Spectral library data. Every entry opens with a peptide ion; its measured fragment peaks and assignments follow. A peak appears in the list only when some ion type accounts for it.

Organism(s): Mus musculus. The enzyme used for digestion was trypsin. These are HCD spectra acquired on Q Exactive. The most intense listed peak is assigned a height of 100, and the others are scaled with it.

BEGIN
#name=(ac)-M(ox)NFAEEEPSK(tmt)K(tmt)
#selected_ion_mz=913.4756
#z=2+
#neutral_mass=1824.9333
(230.171 100) whole tag
(917.619 85) y4
(190.054 76) b1
(387.167 43) b3-CH4SO
(376.276 39) y1
(304.097 39) b2
(881.977 37) p-CH4SO^2+ 13C
(120.081 29) imm. F
(451.166 28) b3
(240.098 28) b2-CH4SO
(881.478 23) p-CH4SO^2+
(588.356 18) y6^2+
(523.836 14) y5^2+
(458.204 13) b4-CH4SO
(688.394 13) y8^2+
(1175.701 10) y6
(733.532 6) y2
(333.156 6) internal NFA
(102.056 5) imm. E
(643.872 4) y7-H2O^2+
(1046.653 4) y5
(423.172 4) a3
END
ID confidence: secure

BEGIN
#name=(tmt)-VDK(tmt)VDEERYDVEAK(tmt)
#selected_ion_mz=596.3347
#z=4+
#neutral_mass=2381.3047
(230.170 100) whole tag
(376.276 73) y1
(508.314 63) b5^2+
(447.313 43) y2
(569.971 38) b10^3+
(675.424 31) y4
(444.266 29) b2
(619.833 23) y8^2+
(136.076 20) imm. Y
(572.835 19) b6^2+
(684.855 14) y9^2+ 13C
(435.199 14) internal RYD
(555.312 12) y7^2+
(637.356 11) b7^2+
(684.354 11) y9^2+
(647.023 9) y12^3+
(845.938 9) b10-NH3^2+
(329.239 9) b1
(450.805 8) b4^2+
(401.267 7) b3^2+
(301.245 7) a1
(112.087 7) imm. R-NH3
(706.892 7) b8-NH3^2+
(564.243 6) internal ERYD
END
ID confidence: secure

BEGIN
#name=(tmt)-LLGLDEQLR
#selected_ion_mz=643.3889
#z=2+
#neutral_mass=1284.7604
(230.170 100) whole tag
(545.305 58) y4
(343.255 48) b1
(175.119 46) y1
(741.471 39) b5
(315.260 30) a1
(513.361 23) b3
(456.339 17) b2
(416.262 17) y3
(943.523 17) y8
(158.093 16) y1-NH3
(626.444 15) b4
(870.515 14) b6
(830.437 13) y7
(271.177 12) y2-NH3
(998.572 8) b7
(245.077 7) internal DE
(102.056 6) imm. E
(288.204 6) y2
(112.087 6) imm. R-NH3
(527.294 5) y4-H2O
(598.450 5) a4
(101.071 5) imm. Q
(240.098 4) internal EQ-H2O
(842.519 4) a6
(660.328 4) y5
(286.140 4) internal GLD
(428.344 4) a2
(970.575 3) a7
(373.135 3) internal DEQ
(773.413 3) y6
(258.108 3) internal EQ
(157.109 3) y1-H2O
(399.232 3) y3-NH3
(398.252 2) y3-H2O
END
ID confidence: secure

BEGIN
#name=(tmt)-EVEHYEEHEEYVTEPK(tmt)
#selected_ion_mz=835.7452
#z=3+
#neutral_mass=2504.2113
(473.329 100) y2
(110.072 38) imm. H
(230.171 30) whole tag
(587.324 28) b3
(770.842 23) b10^2+
(724.383 23) b4
(706.321 19) b9^2+
(641.800 16) b8^2+
(376.276 16) y1
(249.098 16) internal EH-H2O
(703.419 16) y4
(362.695 16) b4^2+
(267.109 15) internal EH
(378.141 14) internal EEH-H2O
(573.270 14) b7^2+
(1145.535 14) b7
(1016.490 12) b6
(136.076 12) imm. Y
(359.214 11) b1
(887.447 11) b5
(508.749 11) b6^2+
(584.360 10) y3-H2O
(458.282 9) b2
(802.488 8) y5
(696.389 7) a4
(396.152 7) internal EEH
(602.371 5) y3
(965.550 5) y6
(559.216 5) internal EHYE
(852.874 5) b11^2+ 13C
(331.218 5) a1
(444.229 5) b5^2+
(761.840 4) b10-H2O^2+
(852.375 4) b11^2+
(632.794 4) b8-H2O^2+
(422.157 4) internal YEE
(239.114 4) internal EH-CO
(859.451 3) a5
(559.329 3) a3
(525.195 2) internal EEHE
(697.316 2) b9-H2O^2+
(1094.591 2) y7
(259.092 2) internal EE
(293.114 2) internal YE
(265.118 2) internal YE-CO
(241.082 2) internal EE-H2O
END
ID confidence: secure

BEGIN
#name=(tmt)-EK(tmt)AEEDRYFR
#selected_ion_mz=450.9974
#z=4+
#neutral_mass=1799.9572
(230.170 100) whole tag
(175.119 95) y1
(321.180 85) y4^2+
(378.693 73) y5^2+
(458.779 57) b4^2+
(485.251 46) y3
(120.081 41) imm. F
(322.187 38) y2
(136.076 33) imm. Y
(112.087 31) imm. R-NH3
(358.739 30) b2^2+
(394.258 30) b3^2+
(580.814 29) b6^2+
(523.301 29) b5^2+
(158.093 24) y1-NH3
(102.056 23) imm. E
(312.666 19) y4-NH3^2+
(359.213 14) b1
(439.578 14) b7^3+
(624.325 10) y4-NH3
(305.161 10) y2-NH3
(443.212 9) y6^2+
(467.240 9) y3-H2O
(370.180 9) y5-NH3^2+
(331.218 9) a1
(481.591 8) y9^3+
(558.345 7) internal K(tmt)AE
(739.352 7) y5-NH3
(157.109 7) y1-H2O
END
ID confidence: secure